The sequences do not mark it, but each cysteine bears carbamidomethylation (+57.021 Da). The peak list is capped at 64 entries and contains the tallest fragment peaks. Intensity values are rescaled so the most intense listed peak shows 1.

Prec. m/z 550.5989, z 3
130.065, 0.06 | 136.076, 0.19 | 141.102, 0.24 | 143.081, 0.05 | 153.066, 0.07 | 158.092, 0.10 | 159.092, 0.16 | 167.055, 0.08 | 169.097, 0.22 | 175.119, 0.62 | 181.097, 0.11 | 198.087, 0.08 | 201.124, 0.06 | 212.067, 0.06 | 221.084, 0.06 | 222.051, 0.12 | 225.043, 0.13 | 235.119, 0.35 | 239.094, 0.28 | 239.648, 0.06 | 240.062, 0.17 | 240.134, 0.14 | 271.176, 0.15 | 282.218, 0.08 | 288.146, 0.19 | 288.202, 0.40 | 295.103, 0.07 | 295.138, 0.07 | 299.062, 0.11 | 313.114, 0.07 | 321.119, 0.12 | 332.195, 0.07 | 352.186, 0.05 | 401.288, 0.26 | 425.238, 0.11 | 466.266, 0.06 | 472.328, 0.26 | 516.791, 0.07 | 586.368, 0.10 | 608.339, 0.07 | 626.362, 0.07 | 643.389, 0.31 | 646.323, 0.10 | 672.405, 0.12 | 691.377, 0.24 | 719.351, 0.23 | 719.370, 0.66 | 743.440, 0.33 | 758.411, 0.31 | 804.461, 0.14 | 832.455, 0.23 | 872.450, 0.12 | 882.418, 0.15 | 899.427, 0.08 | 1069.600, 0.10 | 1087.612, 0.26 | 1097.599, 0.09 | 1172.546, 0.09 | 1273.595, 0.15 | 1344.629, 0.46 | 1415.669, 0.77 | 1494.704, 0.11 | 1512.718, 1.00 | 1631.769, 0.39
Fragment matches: 175.119 (y1+ +R) | 239.648 (y3++ +FR) | 899.427 (y6+ +YEE) | 1172.546 (y8+ +SW) | 1273.595 (y9+ +T) | 1344.629 (y10+ +A) | 1415.669 (y11+ +A) | 1512.718 (y12+ +P) | 235.119 (b2+ +HP) | 158.092 (y1-NH3+) | 719.351 (y5-NH3+) | 882.418 (y6-NH3+) | 1494.704 (y12-H2O+) | 288.146 (b3-H2O+) | 240.134 (int(PAA)) | 136.076 (imm(Y)) | 159.092 (imm(W))
Candidate sequences: {"HPAATSWYEEFRR": 0.99}
Monoisotopic mass: 1648.7746 Da; Error: +0.1 ppm; Share of listed intensity explained: 40%; Cleavages seen: 8 of 12; Taxon: Mus musculus; Residues whose order the peaks leave open: S6-W7, Y8-E10, F11-R12

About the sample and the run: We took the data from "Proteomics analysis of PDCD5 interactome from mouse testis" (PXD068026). Taxonomy: Mus musculus. The study identifies proteins that interact with PDCD5 in mouse testis. PDCD5 was immunoprecipitated from wild type mouse testis and the co-purified proteins were identified by LC-MS/MS. PDCD5 immunoprecipitation from testis; SDS-PAGE, in-gel reduction, alkylation and trypsin digestion; C18 StageTip cleanup; nano-LC on 25 cm C18 column, 30 min gradient; Q Exactive Plus, HCD, data-dependent acquisition. Conditions of this sample: material: testis; genotype: wild type; extract: PDCD5 immunoprecipitate. Peptides were generated by digestion with trypsin. Source instrument: Q Exactive Plus. Fragments with a clear isotope pattern were recalculated as singly charged ions.